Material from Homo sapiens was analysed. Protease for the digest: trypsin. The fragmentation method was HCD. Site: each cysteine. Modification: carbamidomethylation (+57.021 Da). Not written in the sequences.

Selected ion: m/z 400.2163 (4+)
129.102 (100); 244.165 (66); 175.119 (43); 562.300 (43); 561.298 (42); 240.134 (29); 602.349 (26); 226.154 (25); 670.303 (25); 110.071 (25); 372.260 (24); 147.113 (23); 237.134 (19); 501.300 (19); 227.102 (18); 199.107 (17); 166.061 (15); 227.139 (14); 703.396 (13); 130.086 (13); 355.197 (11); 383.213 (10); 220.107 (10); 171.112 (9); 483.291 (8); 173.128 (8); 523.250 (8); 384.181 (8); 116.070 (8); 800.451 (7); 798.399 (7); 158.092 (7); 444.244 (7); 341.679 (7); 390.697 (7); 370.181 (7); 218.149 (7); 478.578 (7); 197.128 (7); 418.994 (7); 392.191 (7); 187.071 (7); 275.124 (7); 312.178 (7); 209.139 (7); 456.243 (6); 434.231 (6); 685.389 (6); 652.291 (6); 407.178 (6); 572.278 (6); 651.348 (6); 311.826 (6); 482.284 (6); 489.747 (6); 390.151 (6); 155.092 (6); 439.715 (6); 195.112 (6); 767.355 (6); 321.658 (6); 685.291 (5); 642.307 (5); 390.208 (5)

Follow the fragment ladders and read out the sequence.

The 4+ precursor at m/z 400.2163 corresponds to a neutral mass of 1596.836 Da.

y ions read from the C-terminal end; the starting point is water plus a proton (19.018):
y1 147.113: +128.095 = K
y2 244.165: +97.052 = P
y3 372.260: +128.095 = K
y4 501.300: +129.040 = E
y5 602.349: +101.049 = T
y6 703.396: +101.047 = T
y7 800.451: +97.055 = P
Subtract the last y ion from the whole peptide (MH+): 797.39 = residues left unassigned

The b-ion series, read from the N-terminus, with a start of 1.007 (one proton):
b2 226.154: +225.147 = possibly K + P
b3 355.197: +129.043 = E
b4 483.291: +128.094 = K
b 798.399: +315.108 = possibly E + W

Combined: <225.147>EK<315.108>PTTEKPK. These steps give only the mass of each gap.

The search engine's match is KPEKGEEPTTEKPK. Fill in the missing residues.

225.147: KP, 225.148 by calculation
315.108: GEE, 315.107 by calculation
Whole peptide: calculated 1596.836 Da, measured 1596.836.

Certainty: 0.99
Peak annotations: 129.10: y1-H2O | 244.17: y2 | 602.35: y5 | 226.15: b2 | 670.30: internal-PEKGEE | 372.26: y3 | 147.11: y1 | 501.30: y4 | 227.14: y2-NH3 | 703.40: y6 | 130.09: y1-NH3 | 355.20: b3 | 483.29: b4 | 800.45: y7 | 798.40: b7 | 390.70: b7-H2O 2+ | 456.24: y8-H2O 2+ | 685.39: y6-H2O | 651.35: b6-H2O | 489.75: b9-H2O 2+ | 439.72: b8-NH3 2+